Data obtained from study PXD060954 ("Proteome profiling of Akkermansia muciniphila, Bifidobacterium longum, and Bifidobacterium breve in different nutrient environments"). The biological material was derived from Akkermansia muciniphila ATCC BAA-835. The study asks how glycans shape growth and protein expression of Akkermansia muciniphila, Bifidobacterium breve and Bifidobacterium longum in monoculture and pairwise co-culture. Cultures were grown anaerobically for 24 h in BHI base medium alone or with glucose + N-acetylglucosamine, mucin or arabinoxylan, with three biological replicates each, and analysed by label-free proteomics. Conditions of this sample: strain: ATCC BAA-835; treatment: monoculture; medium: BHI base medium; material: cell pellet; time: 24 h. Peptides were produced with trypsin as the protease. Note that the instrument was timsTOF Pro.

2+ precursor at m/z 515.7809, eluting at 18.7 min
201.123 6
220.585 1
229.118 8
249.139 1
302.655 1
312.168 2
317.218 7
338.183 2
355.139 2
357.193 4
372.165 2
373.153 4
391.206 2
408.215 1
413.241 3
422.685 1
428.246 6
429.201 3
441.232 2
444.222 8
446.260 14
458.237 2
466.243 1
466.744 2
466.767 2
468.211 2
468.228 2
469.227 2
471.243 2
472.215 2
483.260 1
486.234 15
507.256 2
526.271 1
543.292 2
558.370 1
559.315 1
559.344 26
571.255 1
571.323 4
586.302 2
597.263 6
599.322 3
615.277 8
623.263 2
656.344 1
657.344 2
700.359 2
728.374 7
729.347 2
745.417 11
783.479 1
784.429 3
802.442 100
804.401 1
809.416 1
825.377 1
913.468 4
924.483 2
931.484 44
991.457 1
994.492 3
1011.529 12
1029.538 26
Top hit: VEGWLEIGK (prob. 0.99)
Modified residues: none | Intensity explained: 66% | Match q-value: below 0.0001 | Protein match: AsmA-like C-terminal domain-containing protein (Amuc_1323, B2UKM4) | Residues: 366-374 | Measured neutral mass: 1029.547 Da | Order taken from the database: I7-K9
Fragment ions: 201.123 -> a2, 229.118 -> b2, 317.218 -> y3, 357.193 -> internal-GWL, 413.241 -> internal-LEIG, 428.246 -> y4-H2O, 444.222 -> a4, 446.260 -> y4, 466.243 -> y8^2, 472.215 -> b4, 486.234 -> internal-EGWL, 559.344 -> y5, 745.417 -> y6, 784.429 -> y7-H2O, 802.442 -> y7, 809.416 -> b7-H2O, 913.468 -> y8-H2O, 931.484 -> y8